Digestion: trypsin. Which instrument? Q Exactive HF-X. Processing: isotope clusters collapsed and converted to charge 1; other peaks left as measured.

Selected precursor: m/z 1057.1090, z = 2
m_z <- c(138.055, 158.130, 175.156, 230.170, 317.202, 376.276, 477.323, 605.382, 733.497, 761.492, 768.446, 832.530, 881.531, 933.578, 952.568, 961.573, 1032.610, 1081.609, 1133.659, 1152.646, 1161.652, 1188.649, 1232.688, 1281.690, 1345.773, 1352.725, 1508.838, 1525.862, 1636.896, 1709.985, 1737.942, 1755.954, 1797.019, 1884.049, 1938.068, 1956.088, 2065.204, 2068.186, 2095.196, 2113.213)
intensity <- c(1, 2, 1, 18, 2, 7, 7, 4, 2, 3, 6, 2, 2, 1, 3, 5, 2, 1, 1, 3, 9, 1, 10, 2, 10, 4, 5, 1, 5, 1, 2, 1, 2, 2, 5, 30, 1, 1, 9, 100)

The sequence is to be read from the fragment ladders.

Precursor m/z = 1057.1090, charge = 2+, neutral mass = 2112.203 Da.

y series, C-terminal residue first, counted from water plus a proton (19.018):
y1 376.276: +357.258 = K(+229.16)
y2 477.323: +101.047 = T
y3 605.382: +128.059 = Q
y4 768.446: +163.064 = Y
y5 881.531: +113.085 = L/I
y6 952.568: +71.037 = A
y7 1081.609: +129.041 = E
y8 1152.646: +71.037 = A
y9 1281.690: +129.044 = E
y10 1352.725: +71.035 = A
y11 1709.985: +357.260 = K(+229.16)
y12 1797.019: +87.034 = S
From: last y ion; to: whole peptide (MH+); difference: 316.19 = S with the terminal +229.16

b series, N-terminal residue first, counted from a proton (1.007):
b1 317.202: +316.195 = S with the terminal +229.16
b3 761.492: +444.290 = a mass that would fit K(+229.16) + S
b4 832.530: +71.038 = A
b5 961.573: +129.043 = E
b6 1032.610: +71.037 = A
b7 1161.652: +129.042 = E
b8 1232.688: +71.036 = A
b9 1345.773: +113.085 = L/I
b10 1508.838: +163.065 = Y
b11 1636.896: +128.058 = Q
b12 1737.942: +101.046 = T
Step from the last b ion to MH+ less water: 357.26 = K(+229.16)

Result: [TMT6plex]-SSK[TMT6plex]AEAEALYQTK[TMT6plex], 2112.204 Da (calculated). Telling L from I takes more than these masses.

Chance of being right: 0.99
Fragment annotation:
intact tag: 230.170
b1: 317.202
y1: 376.276
y2: 477.323
y3: 605.382
a3: 733.497
b3: 761.492
y4: 768.446
b4: 832.530
y5: 881.531
a5: 933.578
y6: 952.568
b5: 961.573
b6: 1032.610
y7: 1081.609
a7: 1133.659
y8: 1152.646
b7: 1161.652
b8: 1232.688
y9: 1281.690
b9: 1345.773
y10: 1352.725
b10: 1508.838
b11: 1636.896
y11: 1709.985
b12: 1737.942
y12: 1797.019
p: 2113.213